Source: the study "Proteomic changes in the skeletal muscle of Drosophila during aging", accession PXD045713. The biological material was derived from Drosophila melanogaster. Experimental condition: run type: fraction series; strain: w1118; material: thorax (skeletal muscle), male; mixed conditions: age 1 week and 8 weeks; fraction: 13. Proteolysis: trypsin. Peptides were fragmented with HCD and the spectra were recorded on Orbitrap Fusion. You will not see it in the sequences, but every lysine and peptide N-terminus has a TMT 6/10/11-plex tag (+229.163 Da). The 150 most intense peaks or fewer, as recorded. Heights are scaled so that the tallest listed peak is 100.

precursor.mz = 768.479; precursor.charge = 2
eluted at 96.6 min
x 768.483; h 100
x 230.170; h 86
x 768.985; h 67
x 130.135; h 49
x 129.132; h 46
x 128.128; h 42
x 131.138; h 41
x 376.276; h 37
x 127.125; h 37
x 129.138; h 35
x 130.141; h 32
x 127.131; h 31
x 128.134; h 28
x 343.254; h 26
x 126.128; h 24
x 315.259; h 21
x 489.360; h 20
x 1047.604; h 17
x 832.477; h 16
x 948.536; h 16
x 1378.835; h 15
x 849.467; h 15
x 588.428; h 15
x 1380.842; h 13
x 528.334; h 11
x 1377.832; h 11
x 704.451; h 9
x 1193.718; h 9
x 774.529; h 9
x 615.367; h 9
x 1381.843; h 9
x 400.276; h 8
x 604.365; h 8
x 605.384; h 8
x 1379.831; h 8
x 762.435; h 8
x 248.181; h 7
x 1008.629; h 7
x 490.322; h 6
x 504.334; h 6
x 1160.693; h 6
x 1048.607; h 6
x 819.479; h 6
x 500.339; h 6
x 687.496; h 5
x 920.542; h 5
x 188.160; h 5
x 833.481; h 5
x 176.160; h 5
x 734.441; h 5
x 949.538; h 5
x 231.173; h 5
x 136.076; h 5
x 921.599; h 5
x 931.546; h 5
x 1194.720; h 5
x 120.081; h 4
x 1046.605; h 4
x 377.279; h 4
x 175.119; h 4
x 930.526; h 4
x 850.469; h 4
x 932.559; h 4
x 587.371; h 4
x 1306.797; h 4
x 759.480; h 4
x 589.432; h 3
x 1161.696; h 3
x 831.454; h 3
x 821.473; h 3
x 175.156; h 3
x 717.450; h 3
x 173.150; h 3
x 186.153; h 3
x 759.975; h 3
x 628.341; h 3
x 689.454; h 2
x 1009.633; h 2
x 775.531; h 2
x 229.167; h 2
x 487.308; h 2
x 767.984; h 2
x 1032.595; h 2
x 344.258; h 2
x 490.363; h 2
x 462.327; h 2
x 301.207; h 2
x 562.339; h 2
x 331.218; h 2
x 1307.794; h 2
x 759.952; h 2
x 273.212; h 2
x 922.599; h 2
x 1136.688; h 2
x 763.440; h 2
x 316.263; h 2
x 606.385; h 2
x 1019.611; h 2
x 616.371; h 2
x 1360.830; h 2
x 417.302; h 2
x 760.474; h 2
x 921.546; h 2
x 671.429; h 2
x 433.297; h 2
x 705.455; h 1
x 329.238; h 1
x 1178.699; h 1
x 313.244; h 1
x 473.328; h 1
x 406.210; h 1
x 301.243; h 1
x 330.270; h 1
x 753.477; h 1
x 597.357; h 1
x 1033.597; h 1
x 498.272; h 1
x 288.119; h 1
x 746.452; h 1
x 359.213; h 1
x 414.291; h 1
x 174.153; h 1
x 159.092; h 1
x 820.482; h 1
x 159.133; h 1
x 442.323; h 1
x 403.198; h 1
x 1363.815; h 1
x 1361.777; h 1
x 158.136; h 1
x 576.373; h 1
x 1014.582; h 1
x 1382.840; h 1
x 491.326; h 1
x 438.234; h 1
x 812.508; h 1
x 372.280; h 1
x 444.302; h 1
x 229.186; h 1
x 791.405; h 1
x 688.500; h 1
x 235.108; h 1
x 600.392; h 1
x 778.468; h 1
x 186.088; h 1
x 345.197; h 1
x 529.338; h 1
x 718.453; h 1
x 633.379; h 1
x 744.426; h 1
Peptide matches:
- IGQSFSVVLK 99%
Modified residues: only the fixed ones
Monoisotopic mass: 1534.9489 Da
Measured neutral mass: 1534.943 Da
Order not fixed by the main ion series: none
Fragment matches:
imm. F	120.081
tag reporter	126.128
tag reporter	127.125
tag reporter	127.131
tag reporter	128.128
tag reporter	128.134
tag reporter	129.132
tag reporter	129.138
tag reporter	130.135
tag reporter	130.141
tag reporter	131.138
GQ internal	186.088
tag ion	230.170
tag ion isotope	231.173
SF internal	235.108
a1	315.259
a1 isotope	316.263
b1	343.254
b1 isotope	344.258
a2	372.280
y1	376.276
y1 isotope	377.279
b2	400.276
y2	489.360
y2 isotope	490.363
a3	500.339
b3	528.334
b3 isotope	529.338
a4	587.371
y3	588.428
y3 isotope	589.432
y9^2+	597.357
b4	615.367
b4 isotope	616.371
y4	687.496
y4 isotope	688.500
a5	734.441
b5-H2O	744.426
precursor-H2O^2+	759.480
precursor-H2O^2+ isotope	759.975
precursor-H2O^2+ 2nd isotope	760.474
b5	762.435
b5 isotope	763.440
precursor^2+	768.483
precursor^2+ isotope	768.985
y5	774.529
y5 isotope	775.531
a6	821.473
b6-H2O	831.454
b6	849.467
b6 isotope	850.469
a7	920.542
a7 isotope	921.546
y6	921.599
y6 isotope	922.599
b7-H2O	930.526
b7	948.536
b7 isotope	949.538
y7	1008.629
y7 isotope	1009.633
a8	1019.611
b8	1047.604
b8 isotope	1048.607
y8	1136.688
b9	1160.693
b9 isotope	1161.696
y9	1193.718
y9 isotope	1194.720